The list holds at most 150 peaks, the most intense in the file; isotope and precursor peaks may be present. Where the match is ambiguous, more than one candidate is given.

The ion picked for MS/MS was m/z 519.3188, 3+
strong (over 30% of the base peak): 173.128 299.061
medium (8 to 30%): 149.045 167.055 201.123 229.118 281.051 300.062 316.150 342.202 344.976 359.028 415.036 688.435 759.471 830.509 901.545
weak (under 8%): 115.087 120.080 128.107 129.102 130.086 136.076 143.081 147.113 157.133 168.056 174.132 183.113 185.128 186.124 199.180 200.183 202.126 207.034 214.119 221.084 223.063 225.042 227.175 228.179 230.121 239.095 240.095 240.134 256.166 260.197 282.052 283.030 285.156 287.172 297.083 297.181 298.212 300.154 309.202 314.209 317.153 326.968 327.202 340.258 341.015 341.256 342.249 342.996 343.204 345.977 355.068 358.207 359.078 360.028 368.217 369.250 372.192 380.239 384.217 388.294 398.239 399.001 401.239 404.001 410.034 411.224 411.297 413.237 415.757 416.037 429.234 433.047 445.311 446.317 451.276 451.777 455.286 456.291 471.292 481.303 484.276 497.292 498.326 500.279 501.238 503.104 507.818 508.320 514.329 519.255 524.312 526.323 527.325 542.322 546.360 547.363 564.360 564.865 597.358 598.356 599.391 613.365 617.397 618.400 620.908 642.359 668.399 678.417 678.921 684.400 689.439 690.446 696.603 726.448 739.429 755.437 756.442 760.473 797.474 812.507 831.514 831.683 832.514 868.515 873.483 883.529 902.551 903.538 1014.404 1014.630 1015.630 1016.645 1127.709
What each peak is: 147.113 = y1 +K, 260.197 = y2 +L, 388.294 = y3 +K, 445.311 = y4 +G, 546.360 = y5 +T, 617.397 = y6 +A, 309.202 = y6 2+, 688.435 = y7 +A, 759.471 = y8 +A, 380.239 = y8 2+, 830.509 = y9 +A, 415.757 = y9 2+, 901.545 = y10 +A, 451.276 = y10 2+, 1014.630 = y11 +L, 507.818 = y11 2+, 1127.709 = y12 +L, 564.360 = y12 2+, 620.908 = y13 2+ +L, 678.417 = y14 2+ +D, 201.123 = b2 +SL, 316.150 = b3 +D, 429.234 = b4 +L, 542.322 = b5 +L, 797.474 = b8 +LAA, 868.515 = b9 +A, 129.102 = y1-H2O, 130.086 = y1-NH3, 599.391 = y6-H2O, 883.529 = y10-H2O, 183.113 = b2-H2O, 411.224 = b4-H2O, 524.312 = b5-H2O, 173.128 = a2, 401.239 = a4, 214.119 = int(AAA), 256.166 = int(LAA), 285.156 = int(AAAA), 287.172 = int(TGK), 298.212 = int(LLA), 327.202 = int(LAAA), 340.258 = int(LLL), 342.202 = int(LDL), 358.207 = int(ATGK), 369.250 = int(LLAA), 411.297 = int(LLLA), 455.286 = int(LDLL), 174.132 = a2 isotope, 202.126 = b2 isotope, 317.153 = b3 isotope, 343.204 = int(LDL) isotope, 446.317 = y4 isotope, 451.777 = y10 2+ isotope, 456.291 = int(LDLL) isotope, 508.320 = y11 2+ isotope, 547.363 = y5 isotope, 564.865 = y12 2+ isotope, 618.400 = y6 isotope, 678.921 = y14 2+ isotope, 689.439 = y7 isotope, 690.446 = y7 2nd isotope, 760.473 = y8 isotope, 831.514 = y9 isotope, 832.514 = y9 2nd isotope, 902.551 = y10 isotope, 1015.630 = y11 isotope
Best match: SLDLLLAAAAATGKLK, near certain, 99%
Mods: none
Chemical formula: C70H126N18O21
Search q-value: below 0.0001
Source protein: Mediator of RNA polymerase II transcription subunit 24 (Med24, Q99K74)
Protein's organism: Mus musculus

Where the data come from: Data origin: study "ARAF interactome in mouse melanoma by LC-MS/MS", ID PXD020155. The sample derives from Mus musculus. Experimental condition: strain: NRAS-mutated mouse melanoma cells; material: cultured melanoma cells; medium: HAM F-12 with 10% fetal bovine serum; extract: anti-ARAF immunoprecipitation, on-bead tryptic digest. The proteins underwent trypsin digestion. Fragmentation: HCD; instrument: Q Exactive HF-X.